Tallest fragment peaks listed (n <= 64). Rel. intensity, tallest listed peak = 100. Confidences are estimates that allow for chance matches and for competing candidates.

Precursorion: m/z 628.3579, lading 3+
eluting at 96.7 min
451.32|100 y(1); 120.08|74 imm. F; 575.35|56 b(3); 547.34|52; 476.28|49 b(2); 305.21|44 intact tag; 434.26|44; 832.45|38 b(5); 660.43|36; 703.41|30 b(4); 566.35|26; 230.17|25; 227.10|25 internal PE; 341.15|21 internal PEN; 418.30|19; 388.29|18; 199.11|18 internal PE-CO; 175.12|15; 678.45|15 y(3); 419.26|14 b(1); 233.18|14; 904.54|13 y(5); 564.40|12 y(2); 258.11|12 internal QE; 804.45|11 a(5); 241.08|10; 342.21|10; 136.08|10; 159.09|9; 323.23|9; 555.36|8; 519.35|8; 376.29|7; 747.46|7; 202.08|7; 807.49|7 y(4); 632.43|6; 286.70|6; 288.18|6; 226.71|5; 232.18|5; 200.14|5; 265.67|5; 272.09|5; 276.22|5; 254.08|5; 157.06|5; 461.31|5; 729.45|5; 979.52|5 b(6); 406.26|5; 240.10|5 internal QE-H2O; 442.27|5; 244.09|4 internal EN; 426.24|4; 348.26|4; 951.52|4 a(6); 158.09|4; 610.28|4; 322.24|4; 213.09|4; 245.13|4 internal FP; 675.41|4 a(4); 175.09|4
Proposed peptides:
1. [+304.2071]-NGVQEFPENIK[+304.2071] (0.99)
Monoisotopic mass: 1882.0446 Da
Matched intensity: 56%
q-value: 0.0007
Measured neutral mass: 1882.052 Da
Residues the ladder does not order: none

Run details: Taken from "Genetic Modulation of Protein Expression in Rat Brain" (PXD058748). The sample was taken from Rattus norvegicus. The sample: material: whole brain. The peptides come from proteins digested with trypsin. Instrument: Orbitrap Fusion, HCD.